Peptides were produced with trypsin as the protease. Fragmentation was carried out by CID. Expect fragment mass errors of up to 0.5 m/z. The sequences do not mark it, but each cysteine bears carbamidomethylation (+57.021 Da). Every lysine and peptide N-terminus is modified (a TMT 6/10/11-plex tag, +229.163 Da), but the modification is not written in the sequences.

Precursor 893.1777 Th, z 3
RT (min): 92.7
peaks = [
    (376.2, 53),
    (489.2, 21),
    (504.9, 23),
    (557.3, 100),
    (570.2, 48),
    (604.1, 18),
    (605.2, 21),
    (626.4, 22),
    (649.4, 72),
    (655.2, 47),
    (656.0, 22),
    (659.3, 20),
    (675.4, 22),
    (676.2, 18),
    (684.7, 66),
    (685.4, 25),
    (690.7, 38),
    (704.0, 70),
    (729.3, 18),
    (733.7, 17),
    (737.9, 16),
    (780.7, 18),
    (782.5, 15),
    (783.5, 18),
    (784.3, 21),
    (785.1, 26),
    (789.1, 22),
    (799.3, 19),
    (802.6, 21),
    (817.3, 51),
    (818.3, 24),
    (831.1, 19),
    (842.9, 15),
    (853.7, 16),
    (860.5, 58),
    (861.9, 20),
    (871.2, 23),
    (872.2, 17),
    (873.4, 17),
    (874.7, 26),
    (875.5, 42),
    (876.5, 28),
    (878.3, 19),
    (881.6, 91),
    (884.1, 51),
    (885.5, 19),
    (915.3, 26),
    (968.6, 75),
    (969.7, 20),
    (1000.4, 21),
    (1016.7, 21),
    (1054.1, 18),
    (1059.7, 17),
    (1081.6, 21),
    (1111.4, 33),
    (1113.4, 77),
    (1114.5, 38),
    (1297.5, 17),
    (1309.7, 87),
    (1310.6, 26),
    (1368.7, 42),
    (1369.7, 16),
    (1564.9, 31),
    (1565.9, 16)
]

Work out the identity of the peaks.
y1+ (376.2), y2+ (489.2), y3+ (604.1), y4+ (675.4), y7+ (1016.7), y8+ (1113.4), y8++ (557.3), y10+ (1309.7), y10++ (655.2), y11++ (690.7), y12++ (784.3), b3+ (570.2), b6+ (915.3), b9+ (1297.5), b10+ (1368.7), b10++ (684.7), b11++ (733.7), b12+ (1564.9), y6-NH3+ (885.5), b4-H2O+ or b9++ (649.4), b8+ or y18++ (1111.4), y8+ M+1 (1114.5), y10+ M+1 (1310.6), b10+ M+1 (1369.7), b12+ M+1 (1565.9)

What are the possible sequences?
NILPM[Oxidation]TPVWAPVPNLNADLK
Match probability: 99%

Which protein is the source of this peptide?
Protein transport protein Sec24B (SEC24B, O95487), residues 532 to 551.